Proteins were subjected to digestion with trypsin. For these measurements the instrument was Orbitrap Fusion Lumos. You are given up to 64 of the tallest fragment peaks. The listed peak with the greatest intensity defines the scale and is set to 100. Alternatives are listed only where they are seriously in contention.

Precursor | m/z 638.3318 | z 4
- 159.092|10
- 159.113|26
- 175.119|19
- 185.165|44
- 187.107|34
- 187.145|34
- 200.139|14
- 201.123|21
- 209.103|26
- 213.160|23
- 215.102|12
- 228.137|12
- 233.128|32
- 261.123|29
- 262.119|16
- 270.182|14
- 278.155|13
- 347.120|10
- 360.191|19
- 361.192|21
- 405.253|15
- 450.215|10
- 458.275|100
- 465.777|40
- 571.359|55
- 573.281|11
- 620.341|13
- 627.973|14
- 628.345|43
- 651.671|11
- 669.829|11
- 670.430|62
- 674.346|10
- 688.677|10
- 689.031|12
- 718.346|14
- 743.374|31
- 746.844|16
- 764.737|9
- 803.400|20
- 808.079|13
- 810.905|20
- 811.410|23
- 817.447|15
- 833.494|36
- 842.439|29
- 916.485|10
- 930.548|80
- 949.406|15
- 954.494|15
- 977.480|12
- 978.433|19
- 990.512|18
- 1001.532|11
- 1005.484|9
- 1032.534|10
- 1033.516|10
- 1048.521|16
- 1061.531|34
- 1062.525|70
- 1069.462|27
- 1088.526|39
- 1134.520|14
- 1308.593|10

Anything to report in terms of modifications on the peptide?
Yes, it has deamidation on N13.

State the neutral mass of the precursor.
2549.298 Da, found by subtracting 1.00728 from the m/z and multiplying the difference by 4.

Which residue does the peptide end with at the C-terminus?
That is arginine (R).

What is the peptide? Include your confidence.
{"KMNLGVGAYRDDN(deam)GKPYVLPSVR": 0.85}

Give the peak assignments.
y4 (458.275) | y8 (930.548) | y6 (670.430) | y5 (571.359) | y8 2+ (465.777) | y7 (833.494) | b15 2+ 13C (811.410) | b15 2+ (810.905) | internal PYV (360.191) | y1 (175.119) | b14 2+ (746.844) | y17 2+ (954.494) | b13 2+ (718.346) | internal LGV (270.182) | y22 3+ (808.079) | internal VGA (228.137) | b16 3+ (573.281) | b9-H2O (916.485) | y19 2+ (1032.534) | y19 3+ (688.677)